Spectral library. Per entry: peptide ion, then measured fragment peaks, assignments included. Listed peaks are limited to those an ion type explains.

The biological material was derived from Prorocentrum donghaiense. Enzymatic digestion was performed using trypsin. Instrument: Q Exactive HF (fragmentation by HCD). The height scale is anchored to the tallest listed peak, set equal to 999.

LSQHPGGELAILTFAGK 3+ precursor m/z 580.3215
[
• productMz:101.07 | ab:109 | id:Imm-Q
• productMz:110.07 | ab:336 | id:Imm-H
• productMz:120.08 | ab:999 | id:Imm-F
• productMz:129.10 | ab:450 | id:y1-H2O
• productMz:130.09 | ab:99 | id:y1-NH3
• productMz:147.11 | ab:230 | id:y1
• productMz:157.13 | ab:281 | id:int(LA-CO)
• productMz:173.13 | ab:317 | id:a2
• productMz:185.13 | ab:161 | id:int(LA)
• productMz:199.18 | ab:169 | id:int(IL-CO)
• productMz:201.12 | ab:167 | id:b2
• productMz:204.13 | ab:371 | id:y2
• productMz:227.17 | ab:87 | id:int(IL)
• productMz:249.12 | ab:92 | id:int(TF)
• productMz:275.17 | ab:369 | id:y3
• productMz:341.14 | ab:48 | id:int(PGGE)
• productMz:422.24 | ab:224 | id:y4
• productMz:438.25 | ab:150 | id:a4
• productMz:466.24 | ab:138 | id:b4
• productMz:523.29 | ab:465 | id:y5
• productMz:636.37 | ab:511 | id:y6
• productMz:749.45 | ab:246 | id:y7
• productMz:806.38 | ab:401 | id:b8
• productMz:820.49 | ab:139 | id:y8
• productMz:919.46 | ab:151 | id:b9
• productMz:990.50 | ab:341 | id:b10
]
Assignment confidence: 0.99